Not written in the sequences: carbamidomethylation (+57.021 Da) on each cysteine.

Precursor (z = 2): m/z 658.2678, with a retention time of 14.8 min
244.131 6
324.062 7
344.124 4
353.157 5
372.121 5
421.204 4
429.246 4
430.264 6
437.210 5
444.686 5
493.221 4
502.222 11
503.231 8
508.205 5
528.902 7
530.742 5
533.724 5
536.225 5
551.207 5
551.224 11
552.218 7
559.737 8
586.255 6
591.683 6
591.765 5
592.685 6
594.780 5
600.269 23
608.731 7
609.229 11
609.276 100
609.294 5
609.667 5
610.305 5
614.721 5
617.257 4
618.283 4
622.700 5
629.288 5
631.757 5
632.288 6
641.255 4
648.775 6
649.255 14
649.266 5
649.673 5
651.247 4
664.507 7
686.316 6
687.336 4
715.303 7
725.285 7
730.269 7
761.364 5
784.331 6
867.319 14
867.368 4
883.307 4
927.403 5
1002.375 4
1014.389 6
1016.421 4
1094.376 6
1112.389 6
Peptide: VDSFHES(ph)TEGK
Assignment confidence: very likely, 85%
Other possibilities: VDSFHEST(ph)EGK (long shot, 15%)
The peaks do not settle the modification site.
Modifications: phosphorylation on S7
Formula: C52H79N14O24P
Monoisotopic mass: 1314.5129 Da
Share of listed intensity explained: 45%
Bond coverage: 7 of 10
Protein match: U4/U6 small nuclear ribonucleoprotein Prp31 (PRPF31, Q8WWY3)
Position in protein: 305-315
Protein's organism: Homo sapiens
Residues whose order the peaks leave open: S7-E9, G10-K11
Ion assignments for the leading candidate:
502.222 y_9-98^2+
536.225 b_10-98^2+
551.224 y_9^2+
559.737 y_10-98^2+
586.255 b_5
608.731 y_10^2+
609.276 precursor-98^2+
632.288 y_6-98
649.255 precursor-18^2+
715.303 b_6
730.269 y_6
784.331 b_7-98
867.319 y_7
1014.389 y_8
1094.376 b_9-18
1112.389 b_9

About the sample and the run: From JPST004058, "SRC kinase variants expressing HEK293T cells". Derived from Homo sapiens. Sample conditions: strain: HEK293T; material: cell lysate; extract: TiO2 phosphopeptide enrichment. Peptides were generated by digestion with trypsin.